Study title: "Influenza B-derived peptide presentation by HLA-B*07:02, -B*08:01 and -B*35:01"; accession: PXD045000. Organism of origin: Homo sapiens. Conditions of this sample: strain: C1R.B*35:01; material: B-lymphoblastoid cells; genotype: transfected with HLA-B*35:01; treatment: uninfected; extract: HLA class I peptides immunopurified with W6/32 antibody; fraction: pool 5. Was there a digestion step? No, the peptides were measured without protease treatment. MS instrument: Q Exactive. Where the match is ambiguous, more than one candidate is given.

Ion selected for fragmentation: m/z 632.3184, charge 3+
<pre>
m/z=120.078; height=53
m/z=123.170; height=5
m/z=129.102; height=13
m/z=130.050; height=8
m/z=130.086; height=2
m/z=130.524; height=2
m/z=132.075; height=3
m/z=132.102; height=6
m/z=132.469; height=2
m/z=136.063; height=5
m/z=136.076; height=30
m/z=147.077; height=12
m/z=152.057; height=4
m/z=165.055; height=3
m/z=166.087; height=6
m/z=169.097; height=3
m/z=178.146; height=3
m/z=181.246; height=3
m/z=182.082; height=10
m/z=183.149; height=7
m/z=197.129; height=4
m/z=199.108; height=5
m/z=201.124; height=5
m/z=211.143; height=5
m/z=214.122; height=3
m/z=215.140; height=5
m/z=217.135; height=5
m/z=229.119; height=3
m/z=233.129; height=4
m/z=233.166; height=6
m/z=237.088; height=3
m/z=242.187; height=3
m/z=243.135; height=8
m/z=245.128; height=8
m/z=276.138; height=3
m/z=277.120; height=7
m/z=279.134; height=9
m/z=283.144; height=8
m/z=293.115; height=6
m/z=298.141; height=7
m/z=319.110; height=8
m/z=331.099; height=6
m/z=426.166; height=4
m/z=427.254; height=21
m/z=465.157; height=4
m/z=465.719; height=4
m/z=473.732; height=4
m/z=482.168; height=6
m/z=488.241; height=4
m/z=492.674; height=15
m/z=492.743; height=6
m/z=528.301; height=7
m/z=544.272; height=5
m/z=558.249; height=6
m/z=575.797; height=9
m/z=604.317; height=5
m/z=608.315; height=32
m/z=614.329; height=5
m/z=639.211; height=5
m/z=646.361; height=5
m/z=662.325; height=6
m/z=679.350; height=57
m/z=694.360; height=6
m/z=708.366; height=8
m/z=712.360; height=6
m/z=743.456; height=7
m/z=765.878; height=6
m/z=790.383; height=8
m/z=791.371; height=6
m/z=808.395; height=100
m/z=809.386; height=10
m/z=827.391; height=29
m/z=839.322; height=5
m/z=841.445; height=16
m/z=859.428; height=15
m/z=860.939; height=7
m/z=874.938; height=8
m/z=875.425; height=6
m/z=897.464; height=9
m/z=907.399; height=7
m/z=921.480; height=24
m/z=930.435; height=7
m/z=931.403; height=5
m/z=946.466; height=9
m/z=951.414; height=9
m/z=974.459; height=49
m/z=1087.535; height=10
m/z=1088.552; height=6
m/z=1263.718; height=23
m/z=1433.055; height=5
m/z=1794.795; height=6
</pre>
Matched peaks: 147.077 y1 | 608.315 y5 | 679.350 y6 | 808.395 y7 | 921.480 y8 | 827.391 b7 | 974.459 b8 | 1087.535 b9 | 544.272 b9^2 | 765.878 b13^2 | 874.938 b15^2 | 130.050 y1-NH3 | 662.325 y6-NH3 | 790.383 y7-H2O | 791.371 y7-NH3 | 809.386 b7-H2O | 946.466 a8 | 201.124 internal-VT | 215.140 internal-LE-CO | 229.119 internal-EV | 243.135 internal-LE | 712.360 internal-PEREVT
Assignment: DPEREVTFLEASRFAQ - 90%
Molecular formula: C83H127N23O28 | Matched intensity: 44% | Bond coverage: 7 of 15 | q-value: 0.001 | Protein: Ras-related protein Rab-4B (RAB4B, P61018) | Protein positions: 126-141 | Measured neutral mass: 1893.933 Da | Residues the ladder does not order: D1-T7, S12-R13, F14-A15